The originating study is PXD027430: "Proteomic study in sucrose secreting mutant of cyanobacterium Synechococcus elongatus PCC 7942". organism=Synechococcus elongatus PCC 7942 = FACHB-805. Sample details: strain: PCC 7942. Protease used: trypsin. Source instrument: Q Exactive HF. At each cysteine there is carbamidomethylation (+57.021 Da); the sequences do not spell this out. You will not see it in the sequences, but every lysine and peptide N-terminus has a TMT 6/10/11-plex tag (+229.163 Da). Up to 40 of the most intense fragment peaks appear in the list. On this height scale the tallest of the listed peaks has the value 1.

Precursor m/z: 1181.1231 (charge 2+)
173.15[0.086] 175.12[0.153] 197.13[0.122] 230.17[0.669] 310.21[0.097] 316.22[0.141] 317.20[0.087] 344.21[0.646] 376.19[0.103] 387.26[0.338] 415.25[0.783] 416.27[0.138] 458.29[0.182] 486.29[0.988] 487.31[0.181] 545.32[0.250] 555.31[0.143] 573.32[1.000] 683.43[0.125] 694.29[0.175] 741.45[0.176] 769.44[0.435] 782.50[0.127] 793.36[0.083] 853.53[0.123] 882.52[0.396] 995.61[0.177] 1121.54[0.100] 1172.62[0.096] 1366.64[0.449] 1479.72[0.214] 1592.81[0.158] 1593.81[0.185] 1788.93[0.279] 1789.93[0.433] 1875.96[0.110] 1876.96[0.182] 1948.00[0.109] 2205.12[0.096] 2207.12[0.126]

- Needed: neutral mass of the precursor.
  Computed: 2360.232 Da. Method: (m/z − 1.00728) × 2.

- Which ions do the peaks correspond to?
  175.12  y1
197.13  internal PV
230.17  intact tag
310.21  internal PVL
316.22  a1
344.21  b1
376.19  y4
387.26  a2
415.25  b2
458.29  a3
486.29  b3
545.32  a4
555.31  b4-18
573.32  b4
694.29  y7
741.45  a6
769.44  b6
793.36  y8
882.52  b7
995.61  b8
1121.54  y12
1172.62  precursor-17^2
1366.64  y15
1479.72  y16
1592.81  y17
1593.81  y17 M+1
1788.93  y19
1789.93  y19 M+1
1875.96  y20
1876.96  y20 M+1

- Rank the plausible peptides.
  NAASPVLIGSTGSALVGTCGGSR
How sure: very high